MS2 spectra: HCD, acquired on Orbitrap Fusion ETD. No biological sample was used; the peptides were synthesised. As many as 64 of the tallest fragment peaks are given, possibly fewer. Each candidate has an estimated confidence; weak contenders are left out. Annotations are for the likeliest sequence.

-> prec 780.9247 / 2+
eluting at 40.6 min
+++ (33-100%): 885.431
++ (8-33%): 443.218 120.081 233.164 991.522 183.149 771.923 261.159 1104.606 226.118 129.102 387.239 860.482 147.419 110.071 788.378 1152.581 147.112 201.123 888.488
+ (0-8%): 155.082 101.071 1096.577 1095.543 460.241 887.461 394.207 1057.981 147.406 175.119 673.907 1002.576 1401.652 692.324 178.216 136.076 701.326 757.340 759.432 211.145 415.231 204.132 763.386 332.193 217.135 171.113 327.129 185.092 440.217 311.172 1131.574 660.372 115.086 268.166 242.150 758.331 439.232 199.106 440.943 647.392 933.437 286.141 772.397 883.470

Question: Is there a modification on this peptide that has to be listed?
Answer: Modifications to report: none.

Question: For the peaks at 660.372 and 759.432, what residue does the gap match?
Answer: The spacing comes out at 99.060. That corresponds to valine (V), residue mass 99.068.

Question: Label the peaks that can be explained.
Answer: 147.112 -> y1 +K, 204.132 -> y2 +G, 332.193 -> y3 +Q, 660.372 -> y6 +NTL, 759.432 -> y7 +V, 860.482 -> y8 +T, 991.522 -> y9 +M, 1104.606 -> y10 +L, 129.102 -> y1-H2O, 327.129 -> b4-NH3, 439.232 -> b5-H2O, 440.217 -> b5-NH3, 883.470 -> b9-H2O, 101.071 -> a1, 771.923 -> parent-H2O(2+), 772.397 -> parent-NH3(2+)

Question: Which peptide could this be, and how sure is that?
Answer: QAGSILMTVNTLQGK
Confidence: 0.99

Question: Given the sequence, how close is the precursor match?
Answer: Referenced to the computed m/z of 780.9243, the error is +0.5 ppm.

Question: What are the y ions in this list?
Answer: y1, y2, y3, y6, y7, y8, y9 and y10.

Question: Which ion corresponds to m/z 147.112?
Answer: For m/z 147.112, the assignment is y1: the last residue (K), charge 1+.